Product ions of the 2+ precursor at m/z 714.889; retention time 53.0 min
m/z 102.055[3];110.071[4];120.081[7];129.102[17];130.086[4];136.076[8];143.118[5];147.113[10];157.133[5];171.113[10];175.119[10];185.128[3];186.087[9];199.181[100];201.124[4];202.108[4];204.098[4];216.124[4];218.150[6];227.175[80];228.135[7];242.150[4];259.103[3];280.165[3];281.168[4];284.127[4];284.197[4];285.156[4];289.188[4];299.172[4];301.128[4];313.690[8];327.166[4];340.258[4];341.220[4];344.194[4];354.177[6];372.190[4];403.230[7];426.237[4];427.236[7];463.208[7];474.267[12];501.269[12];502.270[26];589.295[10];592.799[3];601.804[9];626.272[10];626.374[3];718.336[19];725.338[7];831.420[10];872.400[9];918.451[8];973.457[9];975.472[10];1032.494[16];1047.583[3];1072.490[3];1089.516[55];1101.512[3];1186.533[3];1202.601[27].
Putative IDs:
1. LIIGGGSIEDANAAK (high)
Chemical formula: C61H105N17O22; Monoisotopic mass: 1427.7620 Da; Matched intensity: 70%; Bond coverage: 13 of 14; Protein match: Protein kinase domain-containing protein (Esi_0133_0031, D7FJD6); Species: Ectocarpus siliculosus; Precursor neutral mass: 1427.763 Da; Residues the ladder does not order: none
Fragment ions:
m/z 102.055[3] "E immonium";110.071[4] "unknown";120.081[7] "unknown";129.102[17] "y(1)-H2O";130.086[4] "y(1)-NH3";136.076[8] "unknown";143.118[5] "internal IG-CO";147.113[10] "y(1)";157.133[5] "unknown";171.113[10] "internal IG";175.119[10] "unknown";185.128[3] "unknown";186.087[9] "internal AN";199.181[100] "a(2)";201.124[4] "y(2)-NH3";202.108[4] "unknown";204.098[4] "unknown";216.124[4] "unknown";218.150[6] "y(2)";227.175[80] "b(2)";228.135[7] "internal IGG";242.150[4] "unknown";259.103[3] "internal GGGS";280.165[3] "unknown";281.168[4] "unknown";284.127[4] "unknown";284.197[4] "internal IIG";285.156[4] "internal IGGG";289.188[4] "y(3)";299.172[4] "unknown";301.128[4] "unknown";313.690[8] "unknown";327.166[4] "unknown";340.258[4] "b(3)";341.220[4] "internal IIGG";344.194[4] "unknown";354.177[6] "unknown";372.190[4] "unknown";403.230[7] "y(4)";426.237[4] "unknown";427.236[7] "unknown";463.208[7] "unknown";474.267[12] "y(5)";501.269[12] "unknown";502.270[26] "unknown";589.295[10] "y(6)";592.799[3] "y(13)-H2O²⁺";601.804[9] "y(13)²⁺";626.272[10] "unknown";626.374[3] "unknown";718.336[19] "y(7)";725.338[7] "unknown";831.420[10] "y(8)";872.400[9] "unknown";918.451[8] "y(9)";973.457[9] "unknown";975.472[10] "y(10)";1032.494[16] "y(11)";1047.583[3] "unknown";1072.490[3] "y(12)-NH3";1089.516[55] "y(12)";1101.512[3] "unknown";1186.533[3] "unknown";1202.601[27] "y(13)".

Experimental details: The sample is from Ectocarpus siliculosus. Sample conditions: strain: Ec32; material: histones from isolated nuclei; extract: acid-extracted histones, SDS-PAGE gel band, protease digest. Protease for the digest: trypsin. Fragmentation was carried out by HCD, with Q Exactive HF-X as the instrument.